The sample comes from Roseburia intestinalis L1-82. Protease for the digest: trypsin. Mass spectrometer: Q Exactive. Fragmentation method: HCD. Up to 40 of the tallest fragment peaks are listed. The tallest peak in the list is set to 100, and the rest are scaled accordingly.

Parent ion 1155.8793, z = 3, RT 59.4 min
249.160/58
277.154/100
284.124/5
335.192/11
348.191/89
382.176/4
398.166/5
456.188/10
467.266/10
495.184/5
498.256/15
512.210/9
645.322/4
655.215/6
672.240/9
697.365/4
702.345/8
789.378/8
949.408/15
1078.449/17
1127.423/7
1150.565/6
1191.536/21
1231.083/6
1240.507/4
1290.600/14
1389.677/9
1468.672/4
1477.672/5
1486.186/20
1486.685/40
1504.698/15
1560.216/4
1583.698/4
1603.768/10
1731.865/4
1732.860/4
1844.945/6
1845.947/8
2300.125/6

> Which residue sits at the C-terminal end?
Lysine, i.e. K.

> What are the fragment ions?
a2 (249.160) | b2 (277.154) | internal PDA (284.124) | y3 (335.192) | b3 (348.191) | internal YAF (382.176) | internal PDAN (398.166) | internal PWGD (456.188) | y4 (498.256) | internal PDANN (512.210) | y5 (645.322) | internal PDANNC(cam) (672.240) | internal PWGDLK (697.365) | y6 (702.345) | y7 (789.378) | y8 (949.408) | y9 (1078.449) | y20++ (1150.565) | y10 (1191.536) | y11 (1290.600) | y12 (1389.677) | y26-NH3++ (1477.672) | y26++ (1486.186) | y13-H2O (1486.685) | y13 (1504.698) | y14 (1603.768) | y15 (1731.865) | y15 isotope (1732.860) | y16 (1844.945) | y16 isotope (1845.947) | y20 (2300.125)

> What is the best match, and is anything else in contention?
IYAFPDANNC(cam)PWGDLKVDVVLEC(cam)SGFYTSK
Posterior probability: 0.99

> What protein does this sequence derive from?
Glyceraldehyde-3-phosphate dehydrogenase (gap, C7GDN3), residues 76 to 105.

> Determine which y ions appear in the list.
y3, y4, y5, y6, y7, y8, y9, y10, y11, y12, y13, y14, y15, y16, y20 and y26.

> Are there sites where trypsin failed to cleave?
The number of missed sites is 1: after K16.